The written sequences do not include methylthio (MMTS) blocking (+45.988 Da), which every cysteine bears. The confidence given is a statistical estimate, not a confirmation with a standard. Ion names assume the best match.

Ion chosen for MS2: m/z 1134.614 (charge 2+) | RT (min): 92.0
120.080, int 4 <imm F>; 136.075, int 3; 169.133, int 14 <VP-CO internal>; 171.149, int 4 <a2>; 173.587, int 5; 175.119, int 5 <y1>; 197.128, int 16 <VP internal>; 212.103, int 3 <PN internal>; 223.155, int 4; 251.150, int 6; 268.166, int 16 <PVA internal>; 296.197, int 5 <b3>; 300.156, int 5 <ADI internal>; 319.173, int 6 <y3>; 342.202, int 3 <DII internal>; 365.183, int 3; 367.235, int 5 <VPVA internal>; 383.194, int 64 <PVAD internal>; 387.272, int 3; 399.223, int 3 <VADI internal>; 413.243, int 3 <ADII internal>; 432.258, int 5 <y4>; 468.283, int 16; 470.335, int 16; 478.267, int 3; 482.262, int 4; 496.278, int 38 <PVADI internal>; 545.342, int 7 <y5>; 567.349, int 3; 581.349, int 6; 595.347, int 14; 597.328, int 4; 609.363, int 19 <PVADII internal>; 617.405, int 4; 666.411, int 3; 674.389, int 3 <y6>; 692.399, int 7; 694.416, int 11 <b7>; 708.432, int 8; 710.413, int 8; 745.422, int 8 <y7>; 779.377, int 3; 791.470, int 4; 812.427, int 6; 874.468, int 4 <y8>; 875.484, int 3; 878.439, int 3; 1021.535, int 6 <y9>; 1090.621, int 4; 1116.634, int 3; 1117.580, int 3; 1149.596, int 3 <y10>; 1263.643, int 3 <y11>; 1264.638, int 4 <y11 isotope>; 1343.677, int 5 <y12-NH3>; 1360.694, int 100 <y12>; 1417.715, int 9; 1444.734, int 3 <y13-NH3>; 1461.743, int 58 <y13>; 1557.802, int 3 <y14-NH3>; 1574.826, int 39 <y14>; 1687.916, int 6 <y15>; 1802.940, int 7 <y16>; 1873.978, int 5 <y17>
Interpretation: VVPVADIITPNQFEAELLSGR 0.99
Modified residues: none | Calculated monoisotopic mass: 2267.2161 Da | Explained intensity: 76% | Bonds covered: 17 of 20 | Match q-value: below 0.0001 | Protein match: Pyridoxal kinase (Pdxk, Q8K183) | Protein's organism: Mus musculus

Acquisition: The sample was taken from Mus musculus. The sample: material: lacrimal gland; strain: BALB/c; health: healthy control; time: 38 weeks of age; extract: urea lysate, S-Trap tryptic digest. Peptides were produced with trypsin as the protease. Fragmentation was carried out by HCD, with Orbitrap Fusion ETD as the instrument.